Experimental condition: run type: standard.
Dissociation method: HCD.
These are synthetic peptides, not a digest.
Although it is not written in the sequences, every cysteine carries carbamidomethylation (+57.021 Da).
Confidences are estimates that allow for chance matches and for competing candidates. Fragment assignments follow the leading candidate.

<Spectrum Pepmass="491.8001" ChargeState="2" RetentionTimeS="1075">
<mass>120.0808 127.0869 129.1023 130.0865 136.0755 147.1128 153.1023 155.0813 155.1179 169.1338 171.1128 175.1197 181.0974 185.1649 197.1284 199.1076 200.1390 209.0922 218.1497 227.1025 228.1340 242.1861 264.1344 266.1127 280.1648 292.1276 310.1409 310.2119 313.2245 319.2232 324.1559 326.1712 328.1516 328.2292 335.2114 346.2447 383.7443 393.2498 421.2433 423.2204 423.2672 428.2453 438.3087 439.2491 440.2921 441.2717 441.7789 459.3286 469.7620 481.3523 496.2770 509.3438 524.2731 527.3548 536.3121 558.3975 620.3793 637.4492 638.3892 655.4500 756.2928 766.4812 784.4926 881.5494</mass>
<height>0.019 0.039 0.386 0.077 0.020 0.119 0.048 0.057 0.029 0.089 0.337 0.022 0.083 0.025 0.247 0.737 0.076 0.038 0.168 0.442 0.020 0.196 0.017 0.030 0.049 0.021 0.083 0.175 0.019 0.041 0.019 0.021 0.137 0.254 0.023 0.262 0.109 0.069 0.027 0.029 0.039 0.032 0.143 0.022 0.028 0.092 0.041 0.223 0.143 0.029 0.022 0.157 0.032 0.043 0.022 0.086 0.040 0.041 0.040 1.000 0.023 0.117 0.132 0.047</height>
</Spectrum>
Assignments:
147.1128 y1 +K
218.1497 y2 +A
346.2447 y3 +K
459.3286 y4 +I
558.3975 y5 +V
655.4500 y6 +P
328.2292 y6^2
784.4926 y7 +E
881.5494 y8 +P
441.2717 y8^2
199.1076 b2 +TP
328.1516 b3 +E
524.2731 b5 +PV
129.1023 y1-H2O
130.0865 y1-NH3
200.1390 y2-H2O
766.4812 y7-H2O
383.7443 y7-H2O^2
181.0974 b2-H2O
310.1409 b3-H2O
171.1128 a2
496.2770 a5
169.1338 internal PV-CO
197.1284 internal PV
209.0922 internal PE-H2O
227.1025 internal PE
242.1861 internal IK
310.2119 internal PVI
313.2245 internal IKA
324.1559 internal PEP
326.1712 internal EPV
423.2204 internal PEPV
438.3087 internal PVIK
509.3438 internal PVIKA
Matches:
  TPEPVIKAK (very strong)
Formula: C45H79N11O13 | Calculated mass: 981.5859 Da | Precursor error: -0.2 ppm | Order taken from the database: none